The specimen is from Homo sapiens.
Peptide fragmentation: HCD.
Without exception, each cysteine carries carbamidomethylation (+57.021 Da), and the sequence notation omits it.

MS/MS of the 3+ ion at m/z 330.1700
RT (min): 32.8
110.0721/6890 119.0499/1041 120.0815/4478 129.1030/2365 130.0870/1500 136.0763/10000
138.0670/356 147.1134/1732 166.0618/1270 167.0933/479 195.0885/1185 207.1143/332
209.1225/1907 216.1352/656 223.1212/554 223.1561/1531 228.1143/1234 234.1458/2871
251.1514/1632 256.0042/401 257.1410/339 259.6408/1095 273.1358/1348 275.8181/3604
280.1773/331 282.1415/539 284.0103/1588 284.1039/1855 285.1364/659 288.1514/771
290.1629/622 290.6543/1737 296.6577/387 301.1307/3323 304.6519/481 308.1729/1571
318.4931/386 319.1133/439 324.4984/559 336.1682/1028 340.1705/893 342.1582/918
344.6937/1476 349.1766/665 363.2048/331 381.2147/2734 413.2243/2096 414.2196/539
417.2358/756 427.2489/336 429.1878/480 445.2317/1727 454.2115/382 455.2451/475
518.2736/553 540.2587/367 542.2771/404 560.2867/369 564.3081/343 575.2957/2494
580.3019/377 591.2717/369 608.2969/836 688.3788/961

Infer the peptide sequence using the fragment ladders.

With a charge of 3+, the precursor at m/z 330.1700 amounts to 987.488 Da as a neutral molecule.

y series, read from the C-terminus, starting from water plus a proton (19.018):
y1 147.1134: +128.0956 = K
y2 234.1458: +87.0324 = S
y3 381.2147: +147.0689 = F
y4 518.2736: +137.0589 = H
y5 575.2957: +57.0221 = G
y6 688.3788: +113.0831 = L/I
Whole peptide (MH+) minus the last y ion: 300.12 = possibly H + Y, or N + W (order not shown)

b ladder from the N-terminus, baseline proton = 1.007:
b2 301.1307: +300.1234 = possibly H + Y, or N + W (order not shown)
b3 414.2196: +113.0889 = L/I
b5 608.2969: +194.0773 = possibly G + H (order not shown)
Between the last b ion and the whole peptide (MH+ - H2O): 362.19 = residues left unassigned

These steps get as far as <300.1234>LGHFSK, leaving the gaps open. L stands for leucine or isoleucine, which have the same mass.

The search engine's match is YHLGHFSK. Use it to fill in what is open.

- YH: calculated 300.122, observed 300.1234
The whole peptide comes to 987.493 Da, against 987.488 measured.

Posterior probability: 0.90
Fragment annotation:
- 147.1134: y1
- 234.1458: y2
- 381.2147: y3
- 518.2736: y4
- 259.6408: y4^2
- 575.2957: y5
- 288.1514: y5^2
- 688.3788: y6
- 344.6937: y6^2
- 413.2243: y7^2
- 275.8181: y7^3
- 301.1307: b2
- 414.2196: b3
- 608.2969: b5
- 304.6519: b5^2
- 129.1030: y1-H2O
- 130.0870: y1-NH3
- 216.1352: y2-H2O
- 363.2048: y3-H2O
- 273.1358: a2
- 580.3019: a5
- 324.4984: precursor-NH3^3
- 167.0933: int(GH-CO)
- 195.0885: int(GH)
- 223.1561: int(HL-CO)
- 251.1514: int(HL)
- 257.1410: int(HF-CO)
- 285.1364: int(HF)
- 308.1729: int(HLG)
- 342.1582: int(GHF)
- 429.1878: int(GHFS)
- 445.2317: int(HLGH)
- 455.2451: int(LGHF)
- 110.0721: immonium H
- 120.0815: immonium F
- 136.0763: immonium Y